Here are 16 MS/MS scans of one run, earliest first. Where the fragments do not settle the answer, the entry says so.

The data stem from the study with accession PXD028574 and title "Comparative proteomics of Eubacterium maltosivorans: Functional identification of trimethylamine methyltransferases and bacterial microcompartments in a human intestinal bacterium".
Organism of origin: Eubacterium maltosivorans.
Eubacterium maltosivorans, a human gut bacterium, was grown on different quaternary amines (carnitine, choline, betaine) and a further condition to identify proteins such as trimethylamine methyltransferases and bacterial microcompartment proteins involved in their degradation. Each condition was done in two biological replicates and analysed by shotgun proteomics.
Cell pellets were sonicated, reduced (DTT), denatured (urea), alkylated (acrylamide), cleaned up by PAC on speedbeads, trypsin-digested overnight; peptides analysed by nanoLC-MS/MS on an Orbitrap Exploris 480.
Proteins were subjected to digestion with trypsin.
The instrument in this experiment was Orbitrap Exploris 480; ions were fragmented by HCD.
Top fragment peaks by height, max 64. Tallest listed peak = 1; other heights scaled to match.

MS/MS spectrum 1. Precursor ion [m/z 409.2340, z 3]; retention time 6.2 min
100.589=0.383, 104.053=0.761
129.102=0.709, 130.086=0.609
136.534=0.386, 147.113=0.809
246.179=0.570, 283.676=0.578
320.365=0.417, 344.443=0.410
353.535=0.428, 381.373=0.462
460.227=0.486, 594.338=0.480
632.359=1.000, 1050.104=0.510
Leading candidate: KHGATVEGSIVK
Reliability: 0.90
Could also be: -
Assigned peaks: y6 632.359, y1 147.113, y1-H2O 129.102, y1-NH3 130.086, y2 246.179, b6 594.338

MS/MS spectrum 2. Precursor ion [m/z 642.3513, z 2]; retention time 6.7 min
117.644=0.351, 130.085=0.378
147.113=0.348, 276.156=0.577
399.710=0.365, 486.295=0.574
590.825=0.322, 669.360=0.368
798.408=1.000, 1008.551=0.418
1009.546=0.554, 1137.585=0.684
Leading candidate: RVVGQEEPIEK
Reliability: 0.90
Could also be: -
Assigned peaks: b7 798.408, b10 1137.585, y2 276.156, y4 486.295, b9 1008.551, y1-NH3 130.085, b6 669.360, b7²⁺ 399.710, y1 147.113

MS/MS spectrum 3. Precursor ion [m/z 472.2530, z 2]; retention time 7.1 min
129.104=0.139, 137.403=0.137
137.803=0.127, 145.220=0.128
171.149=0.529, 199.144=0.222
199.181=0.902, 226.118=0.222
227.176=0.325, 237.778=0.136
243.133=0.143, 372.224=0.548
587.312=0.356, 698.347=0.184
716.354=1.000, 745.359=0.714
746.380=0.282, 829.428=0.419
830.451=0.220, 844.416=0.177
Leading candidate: VVGGEAFHK
Reliability: 0.90
Could also be: -
Assigned peaks: y7 745.359, a2 171.149, b2 199.144, y8 844.416, y4-NH3²⁺ 243.133, y1-H2O 129.104

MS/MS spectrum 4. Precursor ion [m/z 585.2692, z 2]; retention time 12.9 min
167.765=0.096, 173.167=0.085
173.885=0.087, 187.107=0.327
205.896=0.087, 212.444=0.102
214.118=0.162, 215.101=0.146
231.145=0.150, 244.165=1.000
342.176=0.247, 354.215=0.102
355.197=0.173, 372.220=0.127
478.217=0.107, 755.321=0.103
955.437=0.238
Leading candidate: DVSINYSDEK
Reliability: 0.90
Could also be: -
Assigned peaks: a2 187.107, y8 955.437, b2 215.101, y4 478.217, y6 755.321

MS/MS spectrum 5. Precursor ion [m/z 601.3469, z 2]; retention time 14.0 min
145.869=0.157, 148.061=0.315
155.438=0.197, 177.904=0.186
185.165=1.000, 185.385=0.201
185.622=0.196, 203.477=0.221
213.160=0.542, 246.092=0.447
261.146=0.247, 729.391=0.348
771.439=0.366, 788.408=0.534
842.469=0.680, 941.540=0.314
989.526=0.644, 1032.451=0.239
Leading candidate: LVSSANKGAILE
Reliability: 0.90
Could also be: -
Assigned peaks: a2 185.165, y10 989.526, b2 213.160, y1 148.061, b10 941.540, y2 261.146

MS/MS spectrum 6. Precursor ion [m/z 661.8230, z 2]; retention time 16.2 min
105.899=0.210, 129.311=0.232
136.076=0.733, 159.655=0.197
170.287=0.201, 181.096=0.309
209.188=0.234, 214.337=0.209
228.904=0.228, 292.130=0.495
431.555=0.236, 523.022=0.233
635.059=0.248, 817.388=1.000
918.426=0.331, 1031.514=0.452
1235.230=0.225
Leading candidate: YQLTPQDGMAAK
Reliability: 0.90
Could also be: -
Assigned peaks: y8 817.388, immonium Y 136.076, b2 292.130, y10 1031.514, y9 918.426

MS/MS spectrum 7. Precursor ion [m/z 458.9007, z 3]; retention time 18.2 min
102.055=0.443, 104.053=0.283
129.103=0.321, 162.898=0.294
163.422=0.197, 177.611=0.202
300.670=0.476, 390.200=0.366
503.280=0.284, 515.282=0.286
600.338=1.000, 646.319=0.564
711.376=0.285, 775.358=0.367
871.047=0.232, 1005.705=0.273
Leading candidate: GRIMGMEPIEGGK
Reliability: 0.90
Could also be: -
Assigned peaks: y6 600.338, b6 646.319, y6²⁺ 300.670, immonium E 102.055, b7 775.358, y4 390.200, y1-H2O 129.103, b5 515.282, y7-H2O 711.376, y5 503.280, immonium M 104.053

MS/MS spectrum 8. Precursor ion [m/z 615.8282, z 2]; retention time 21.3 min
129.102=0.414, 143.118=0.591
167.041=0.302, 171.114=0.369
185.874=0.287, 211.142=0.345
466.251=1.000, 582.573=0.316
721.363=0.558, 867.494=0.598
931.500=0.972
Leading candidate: GLEPILQM[Oxidation]TGR
Reliability: 0.90
Could also be: -
Assigned peaks: y8²⁺ 466.251, y8 931.500, a2 143.118, y6 721.363, b2 171.114, PI internal 211.142

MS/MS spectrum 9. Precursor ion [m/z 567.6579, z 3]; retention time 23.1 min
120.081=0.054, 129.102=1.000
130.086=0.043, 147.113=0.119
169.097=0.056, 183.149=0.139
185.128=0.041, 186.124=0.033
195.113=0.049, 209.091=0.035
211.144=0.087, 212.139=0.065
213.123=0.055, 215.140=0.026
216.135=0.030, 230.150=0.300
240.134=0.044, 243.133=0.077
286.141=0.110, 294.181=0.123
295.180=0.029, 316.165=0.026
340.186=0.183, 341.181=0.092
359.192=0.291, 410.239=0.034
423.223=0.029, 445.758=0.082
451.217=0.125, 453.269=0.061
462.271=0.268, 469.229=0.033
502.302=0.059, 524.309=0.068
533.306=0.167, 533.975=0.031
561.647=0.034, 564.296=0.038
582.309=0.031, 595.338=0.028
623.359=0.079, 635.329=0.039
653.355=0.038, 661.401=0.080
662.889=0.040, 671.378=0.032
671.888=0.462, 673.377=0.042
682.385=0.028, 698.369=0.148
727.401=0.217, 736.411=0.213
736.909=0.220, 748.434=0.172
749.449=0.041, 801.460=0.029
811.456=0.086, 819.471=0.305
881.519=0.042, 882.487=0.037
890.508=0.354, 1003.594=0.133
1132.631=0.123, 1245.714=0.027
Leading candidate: TKEPIEIAASKAPAFK
Reliability: 0.99
Could also be: -
Assigned peaks: y1-H2O 129.102, y13²⁺ 671.888, y9 890.508, y8 819.471, b2 230.150, b3 359.192, y4 462.271, y14²⁺ 13C 736.909, y14-H2O²⁺ 727.401, y14²⁺ 736.411, EPI internal 340.186, y7 748.434, y5 533.306, b6 698.369, PI-CO internal 183.149, y10 1003.594, y11 1132.631, y2 294.181, y1 147.113, b3-H2O 341.181, PI internal 211.144, b7 811.456, y9²⁺ 445.758, y6 661.401, y12²⁺ 623.359, IE internal 243.133, PIEIA internal 524.309, b2-H2O 212.139, PIEI internal 453.269, y10²⁺ 502.302, AP internal 169.097, b2-NH3 213.123, immonium F 120.081, APA internal 240.134, y1-NH3 130.086, IA internal 185.128, y13-H2O²⁺ 662.889, b8 882.487, y8²⁺ 410.239, prec-H2O³⁺ 561.647, EPIE internal 469.229, y15³⁺ 533.975, SK internal 216.135, y8-H2O 801.460, y12 1245.714, PAF internal 316.165, IE-CO internal 215.140

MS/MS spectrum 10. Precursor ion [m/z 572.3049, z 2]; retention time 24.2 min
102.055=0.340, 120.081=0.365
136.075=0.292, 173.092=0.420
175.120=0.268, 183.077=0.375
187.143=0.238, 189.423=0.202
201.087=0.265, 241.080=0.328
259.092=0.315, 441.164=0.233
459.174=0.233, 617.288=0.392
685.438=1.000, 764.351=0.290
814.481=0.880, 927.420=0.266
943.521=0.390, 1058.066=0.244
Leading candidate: EAEELGNLIR
Reliability: 0.90
Could also be: -
Assigned peaks: y6 685.438, y7 814.481, a2 173.092, y8 943.521, b2-H2O 183.077, a1 102.055, EE internal 259.092, y1 175.120, b2 201.087, b4 459.174, b4-H2O 441.164

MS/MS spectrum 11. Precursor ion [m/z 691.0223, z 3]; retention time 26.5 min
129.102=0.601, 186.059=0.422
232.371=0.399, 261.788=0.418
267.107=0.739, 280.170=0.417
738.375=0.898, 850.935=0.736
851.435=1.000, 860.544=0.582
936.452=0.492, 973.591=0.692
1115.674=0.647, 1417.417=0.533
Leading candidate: KAGNPQPLYEEIGDIRDR
Reliability: 0.60
Could also be: -
Assigned peaks: y14²⁺ 13C 851.435, y12²⁺ 738.375, y14²⁺ 850.935, y16²⁺ 936.452, y4²⁺ 280.170

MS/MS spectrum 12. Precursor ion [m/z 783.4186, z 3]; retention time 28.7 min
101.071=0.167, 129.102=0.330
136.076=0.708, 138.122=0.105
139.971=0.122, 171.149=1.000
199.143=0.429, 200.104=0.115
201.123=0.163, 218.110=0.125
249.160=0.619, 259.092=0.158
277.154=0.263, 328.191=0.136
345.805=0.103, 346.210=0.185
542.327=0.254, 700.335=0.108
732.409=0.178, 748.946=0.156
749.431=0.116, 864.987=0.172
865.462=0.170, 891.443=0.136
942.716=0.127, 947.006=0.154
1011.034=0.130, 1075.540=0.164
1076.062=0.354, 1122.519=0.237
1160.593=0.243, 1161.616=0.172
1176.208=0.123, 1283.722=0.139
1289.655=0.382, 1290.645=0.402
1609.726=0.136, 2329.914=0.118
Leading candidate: VVEEYTMTIVDGKVIEPVKQA
Reliability: 0.90
Could also be: -
Assigned peaks: a2 171.149, immonium Y 136.076, b2 199.143, y5 542.327, y3 346.210, y16²⁺ 864.987, immonium Q 101.071, y19²⁺ 1075.540, y14²⁺ 748.946, b3 328.191, y18²⁺ 1011.034, y2 218.110, y2-H2O 200.104

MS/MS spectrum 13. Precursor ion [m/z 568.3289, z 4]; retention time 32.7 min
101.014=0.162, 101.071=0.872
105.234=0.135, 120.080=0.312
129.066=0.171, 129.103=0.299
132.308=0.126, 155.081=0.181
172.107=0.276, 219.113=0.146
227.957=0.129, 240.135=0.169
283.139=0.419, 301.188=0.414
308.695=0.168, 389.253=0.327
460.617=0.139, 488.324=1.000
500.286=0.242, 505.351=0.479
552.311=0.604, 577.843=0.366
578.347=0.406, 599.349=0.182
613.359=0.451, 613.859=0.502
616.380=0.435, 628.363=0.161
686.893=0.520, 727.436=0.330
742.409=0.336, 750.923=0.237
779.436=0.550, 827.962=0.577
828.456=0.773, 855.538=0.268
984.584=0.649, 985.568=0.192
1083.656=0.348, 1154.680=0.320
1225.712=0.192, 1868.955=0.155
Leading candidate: KFLVQPGQFAAVEKVDIVGPK
Reliability: 0.99
Could also be: -
Assigned peaks: b4 488.324, immonium Q 101.071, y9 984.584, y16³⁺ 552.311, y16²⁺ 827.962, y15²⁺ 779.436, y13²⁺ 686.893, y12²⁺ 13C 613.859, y12²⁺ 613.359, b5 616.380, QPG internal 283.139, y3 301.188, y11²⁺ 13C 578.347, y11²⁺ 577.843, y10 1083.656, y14-NH3²⁺ 742.409, y7 727.436, b3 389.253, y11 1154.680, immonium F 120.080, y1-H2O 129.103, y8 855.538, y14²⁺ 750.923, y12 1225.712, b18²⁺ 985.568, b5-NH3 599.349, PG internal 155.081, b5²⁺ 308.695, y6 628.363, FA internal 219.113

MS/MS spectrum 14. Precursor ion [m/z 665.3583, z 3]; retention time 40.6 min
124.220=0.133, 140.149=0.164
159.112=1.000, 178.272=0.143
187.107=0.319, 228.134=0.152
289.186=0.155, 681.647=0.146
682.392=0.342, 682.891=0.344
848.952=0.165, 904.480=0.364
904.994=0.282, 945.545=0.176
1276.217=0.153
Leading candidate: SVLESDPHALIEGMIIAAK
Reliability: 0.60
Could also be: -
Assigned peaks: a2 159.112, y17²⁺ 904.480, y13²⁺ 13C 682.891, y13²⁺ 682.392, b2 187.107, y9 945.545, y3 289.186

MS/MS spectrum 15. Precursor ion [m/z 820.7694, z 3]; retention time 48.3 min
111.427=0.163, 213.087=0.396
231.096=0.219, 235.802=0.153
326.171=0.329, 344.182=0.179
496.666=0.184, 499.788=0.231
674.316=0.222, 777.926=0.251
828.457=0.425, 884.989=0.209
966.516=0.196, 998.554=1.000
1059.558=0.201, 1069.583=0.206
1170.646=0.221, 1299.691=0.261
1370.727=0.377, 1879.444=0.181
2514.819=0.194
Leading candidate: ETIANYLTAIAETAPEAVKAAANK
Reliability: 0.90
Could also be: -
Assigned peaks: y10 998.554, y17²⁺ 828.457, b2-H2O 213.087, y14 1370.727, b3-H2O 326.171, y13 1299.691, y16²⁺ 777.926, y10²⁺ 499.788, b6-H2O 674.316, y12 1170.646, b2 231.096, y18²⁺ 884.989, y11 1069.583, y19²⁺ 966.516, b3 344.182

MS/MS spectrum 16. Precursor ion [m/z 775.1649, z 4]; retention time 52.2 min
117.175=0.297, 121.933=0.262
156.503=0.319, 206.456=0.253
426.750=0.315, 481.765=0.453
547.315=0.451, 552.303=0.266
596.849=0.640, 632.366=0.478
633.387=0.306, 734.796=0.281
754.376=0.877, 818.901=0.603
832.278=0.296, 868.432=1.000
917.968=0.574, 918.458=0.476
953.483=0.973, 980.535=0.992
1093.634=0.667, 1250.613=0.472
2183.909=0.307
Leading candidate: VPVPTGSLTQLVAVVEGTVTADQVNEAM[Oxidation]KK
Reliability: 0.90
Could also be: -
Assigned peaks: y16²⁺ 868.432, b10 980.535, y18²⁺ 953.483, y14²⁺ 754.376, b11 1093.634, y15²⁺ 818.901, y17²⁺ 917.968, y11 1250.613